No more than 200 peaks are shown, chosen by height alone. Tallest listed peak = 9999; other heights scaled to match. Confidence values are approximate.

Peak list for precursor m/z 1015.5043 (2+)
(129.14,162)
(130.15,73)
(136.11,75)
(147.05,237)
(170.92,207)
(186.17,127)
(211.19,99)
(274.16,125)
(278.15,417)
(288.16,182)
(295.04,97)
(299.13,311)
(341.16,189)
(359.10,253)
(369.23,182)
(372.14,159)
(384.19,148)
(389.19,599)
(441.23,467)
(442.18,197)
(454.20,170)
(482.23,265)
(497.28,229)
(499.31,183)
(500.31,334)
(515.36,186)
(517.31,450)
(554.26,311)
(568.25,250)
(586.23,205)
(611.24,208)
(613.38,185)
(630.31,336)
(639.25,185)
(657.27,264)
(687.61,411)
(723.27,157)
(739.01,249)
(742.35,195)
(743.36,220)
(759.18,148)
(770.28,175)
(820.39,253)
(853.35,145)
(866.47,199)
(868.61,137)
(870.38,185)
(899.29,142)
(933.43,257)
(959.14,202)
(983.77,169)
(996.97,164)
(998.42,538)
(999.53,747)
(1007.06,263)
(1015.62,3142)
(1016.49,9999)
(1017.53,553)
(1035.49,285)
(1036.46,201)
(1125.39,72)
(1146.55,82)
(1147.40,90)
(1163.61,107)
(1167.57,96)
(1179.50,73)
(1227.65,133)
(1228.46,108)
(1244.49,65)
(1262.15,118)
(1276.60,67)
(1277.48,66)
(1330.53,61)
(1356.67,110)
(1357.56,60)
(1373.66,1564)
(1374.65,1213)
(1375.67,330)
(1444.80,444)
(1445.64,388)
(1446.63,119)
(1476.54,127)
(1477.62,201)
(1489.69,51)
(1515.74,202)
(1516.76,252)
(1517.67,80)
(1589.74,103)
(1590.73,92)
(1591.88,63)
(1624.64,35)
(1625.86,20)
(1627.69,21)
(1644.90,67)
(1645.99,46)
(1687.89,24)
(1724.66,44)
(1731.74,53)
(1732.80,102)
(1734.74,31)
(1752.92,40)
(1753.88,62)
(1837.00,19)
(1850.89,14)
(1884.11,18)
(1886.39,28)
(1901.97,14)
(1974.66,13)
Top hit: LGQSEAAPLQHQTDIYMK (prob. 99%)
Share of listed intensity explained: 29% | Cleavages seen: 14 of 17 | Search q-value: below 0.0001 | Protein match: transketolase (tktl2.L, Q9I8J7) | Protein's organism: Xenopus laevis | Precursor neutral mass: 2028.994 Da | Stretches of unproven order: G2-Q3, H11-Q12, T13-D14
Peak assignments:
| m/z | ion |
|---|---|
| 129.14 | y1-H2O |
| 136.11 | imm. Y |
| 147.05 | y1 |
| 278.15 | y2 |
| 299.13 | b3 |
| 369.23 | b4-NH3 |
| 441.23 | y3 |
| 497.28 | b5-H2O |
| 515.36 | b5 |
| 554.26 | y4 |
| 568.25 | b6-H2O |
| 586.23 | b6 |
| 639.25 | b7-H2O |
| 657.27 | b7 |
| 687.61 | y11 2+ |
| 739.01 | b14 2+ |
| 770.28 | y6 |
| 866.47 | y15 2+ |
| 959.14 | y17 2+ |
| 1035.49 | y8 |
| 1036.46 | y8 isotope |
| 1146.55 | y9-NH3 |
| 1163.61 | y9 |
| 1276.60 | y10 |
| 1277.48 | y10 isotope |
| 1356.67 | y11-NH3 |
| 1357.56 | y11-NH3 isotope |
| 1373.66 | y11 |
| 1374.65 | y11 isotope |
| 1444.80 | y12 |
| 1445.64 | y12 isotope |
| 1515.74 | y13 |
| 1589.74 | b15 |
| 1590.73 | b15 isotope |
| 1627.69 | y14-NH3 |
| 1644.90 | y14 |
| 1645.99 | y14 isotope |
| 1731.74 | y15 |
| 1734.74 | b16-H2O |
| 1752.92 | b16 |

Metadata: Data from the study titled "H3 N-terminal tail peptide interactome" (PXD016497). In terms of species, the sample is from Xenopus laevis. Conditions of this sample: material: egg extract; extract: biotinylated H3.3 N-terminal tail peptide pull-down, streptavidin beads. Digest: trypsin. MS instrument: Orbitrap Fusion | fragmentation: HCD. Fragment tolerance: 0.5 m/z.